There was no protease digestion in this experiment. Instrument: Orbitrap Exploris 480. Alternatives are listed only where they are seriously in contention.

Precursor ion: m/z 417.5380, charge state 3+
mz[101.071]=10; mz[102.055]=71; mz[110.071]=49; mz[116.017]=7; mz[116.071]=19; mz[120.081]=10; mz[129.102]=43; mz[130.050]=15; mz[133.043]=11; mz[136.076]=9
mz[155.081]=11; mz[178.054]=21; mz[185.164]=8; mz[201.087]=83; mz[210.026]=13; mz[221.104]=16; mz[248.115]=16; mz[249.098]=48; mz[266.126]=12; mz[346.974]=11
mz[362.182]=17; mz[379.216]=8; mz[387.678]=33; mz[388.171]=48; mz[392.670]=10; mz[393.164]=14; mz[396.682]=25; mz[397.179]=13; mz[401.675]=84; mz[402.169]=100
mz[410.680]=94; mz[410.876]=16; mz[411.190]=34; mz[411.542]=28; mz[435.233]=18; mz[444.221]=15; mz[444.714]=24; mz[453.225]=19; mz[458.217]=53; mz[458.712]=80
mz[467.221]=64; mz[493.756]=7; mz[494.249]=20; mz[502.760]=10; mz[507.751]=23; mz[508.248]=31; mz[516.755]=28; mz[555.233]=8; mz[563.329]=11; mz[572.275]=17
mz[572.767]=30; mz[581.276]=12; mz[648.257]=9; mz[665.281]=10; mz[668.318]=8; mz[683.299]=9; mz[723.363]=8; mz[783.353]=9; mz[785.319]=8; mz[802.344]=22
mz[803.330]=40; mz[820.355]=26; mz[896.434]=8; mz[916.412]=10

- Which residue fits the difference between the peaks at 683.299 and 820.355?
  The two peaks differ by 137.056; this matches histidine (H), residue mass 137.059.

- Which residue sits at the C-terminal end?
  Alanine (A).

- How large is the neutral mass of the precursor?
  1249.592 Da = 3 × (m/z − 1.00728).

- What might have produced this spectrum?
  QHLC[Carbamidomethyl]GSHLVEA
ID confidence: 99%

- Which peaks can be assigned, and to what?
  266.126: b2 | 379.216: b3 | 683.299: b6 | 820.355: b7 | 410.680: b7++ | 467.221: b8++ | 516.755: b9++ | 581.276: b10++ | 201.087: y2-H2O | 248.115: b2-H2O | 249.098: b2-NH3 | 362.182: b3-NH3 | 665.281: b6-H2O | 802.344: b7-H2O | 803.330: b7-NH3 | 401.675: b7-H2O++ | 402.169: b7-NH3++ | 916.412: b8-NH3 | 458.217: b8-H2O++ | 458.712: b8-NH3++ | 507.751: b9-H2O++ | 508.248: b9-NH3++ | 572.275: b10-H2O++ | 572.767: b10-NH3++ | 101.071: a1 | 102.055: immonium E | 110.071: immonium H | 133.043: immonium C(cam)

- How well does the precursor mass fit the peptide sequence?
  Referenced to the computed m/z of 417.5364, the error is +3.8 ppm.

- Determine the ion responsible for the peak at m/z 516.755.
  That peak, m/z 516.755, is b9++: the first 9 residues (QHLCGSHLV), charge 2+.

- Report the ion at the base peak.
  The signal at m/z 402.169 corresponds to b7-NH3++, namely the first 7 residues (QHLCGSH), charge 2+ after loss of ammonia.